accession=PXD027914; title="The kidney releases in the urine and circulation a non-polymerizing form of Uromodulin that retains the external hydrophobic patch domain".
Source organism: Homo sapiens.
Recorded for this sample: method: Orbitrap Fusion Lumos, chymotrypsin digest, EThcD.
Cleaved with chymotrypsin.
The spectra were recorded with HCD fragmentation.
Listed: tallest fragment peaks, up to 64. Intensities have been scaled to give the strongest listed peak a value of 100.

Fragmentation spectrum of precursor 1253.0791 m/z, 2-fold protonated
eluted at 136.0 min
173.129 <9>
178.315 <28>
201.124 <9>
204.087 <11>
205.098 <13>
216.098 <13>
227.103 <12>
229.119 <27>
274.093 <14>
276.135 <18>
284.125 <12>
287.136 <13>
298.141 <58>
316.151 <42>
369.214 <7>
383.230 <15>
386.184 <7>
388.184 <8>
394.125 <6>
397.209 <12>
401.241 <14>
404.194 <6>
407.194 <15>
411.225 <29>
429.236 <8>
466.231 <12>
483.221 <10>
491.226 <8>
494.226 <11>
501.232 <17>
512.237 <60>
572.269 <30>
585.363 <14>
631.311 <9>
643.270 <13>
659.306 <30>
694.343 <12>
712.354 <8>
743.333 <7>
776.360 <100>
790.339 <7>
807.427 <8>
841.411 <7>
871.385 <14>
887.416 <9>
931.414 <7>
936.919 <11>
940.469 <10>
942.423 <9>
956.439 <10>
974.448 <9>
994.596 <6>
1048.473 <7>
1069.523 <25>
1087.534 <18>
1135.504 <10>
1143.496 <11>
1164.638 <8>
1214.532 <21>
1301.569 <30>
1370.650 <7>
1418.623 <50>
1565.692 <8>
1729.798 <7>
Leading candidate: VESIPEGLDFPN[Deamidated]ASTGNPSTSQAW
P(correct): 0.95
Calculated monoisotopic mass: 2504.1343 Da | Precursor error: +3.7 ppm | Matched intensity: 68% | Source protein: 5'-3' exonuclease PLD3 (PLD3, Q8IV08) | Observed mass: 2504.144 Da | Residues whose order the peaks leave open: V1-E2, P5-G7, L8-D9, P11-A13, T15-N17, P18-T20
Peak annotations: 201.124 a2+, 205.098 y1+, 216.098 int(SQ), 227.103 int(PE), 229.119 b2+, 276.135 y2+, 284.125 int(PEG), 287.136 int(SQA), 298.141 b3-H2O+, 316.151 b3+, 386.184 y3-H2O+, 388.184 int(TSQA), 397.209 int(IPEG), 401.241 a4+, 404.194 y3+, 411.225 b4-H2O+, 429.236 b4+, 491.226 y4+, 501.232 int(PSTSQ), 512.237 int(PEGLD), 572.269 int(PSTSQA), 659.306 int(PEGLDF), 694.343 b7-H2O+, 712.354 b7+, 776.360 y7+, 807.427 b8-H2O+, 940.469 b9+, 1048.473 y10+, 1069.523 b10-H2O+, 1087.534 b10+, 1135.504 y11+, 1370.650 b13+, 1418.623 y14+, 1565.692 y15+, 1729.798 b17+